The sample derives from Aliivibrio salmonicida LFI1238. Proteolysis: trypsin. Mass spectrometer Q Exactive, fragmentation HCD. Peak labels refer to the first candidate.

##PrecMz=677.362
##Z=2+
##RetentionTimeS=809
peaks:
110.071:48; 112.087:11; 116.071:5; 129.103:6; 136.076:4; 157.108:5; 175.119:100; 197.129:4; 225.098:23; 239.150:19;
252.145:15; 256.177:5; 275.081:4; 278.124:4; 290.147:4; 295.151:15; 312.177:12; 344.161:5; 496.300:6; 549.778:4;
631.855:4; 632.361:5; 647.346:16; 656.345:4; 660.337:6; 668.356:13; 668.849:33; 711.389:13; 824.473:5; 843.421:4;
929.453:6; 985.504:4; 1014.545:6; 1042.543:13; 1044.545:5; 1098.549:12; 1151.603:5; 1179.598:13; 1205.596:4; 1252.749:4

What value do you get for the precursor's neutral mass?
Result 1352.709 Da; calc: (m/z − 1.00728) × 2.

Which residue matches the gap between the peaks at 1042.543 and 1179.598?
Here the gap is 137.055, a match for histidine (H) with its residue mass of 137.059.

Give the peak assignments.
175.119 = y1, 312.177 = y2, 496.300 = y4, 711.389 = y6, 824.473 = y7, 1098.549 = y9, 549.778 = y9^2+, 256.177 = b2, 929.453 = b8, 1042.543 = b9, 1179.598 = b10, 157.108 = y1-H2O, 295.151 = y2-NH3, 239.150 = b2-NH3, 1014.545 = a9, 1151.603 = a10, 668.356 = precursor-H2O^2+, 668.849 = precursor-NH3^2+, 275.081 = internal-NC[Carbamidomethyl], 110.071 = imm H, 112.087 = imm R-NH3

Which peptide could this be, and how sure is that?
* VRNC[Carbamidomethyl]LSQAIHR 0.99

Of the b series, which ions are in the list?
b2, b8, b9 and b10.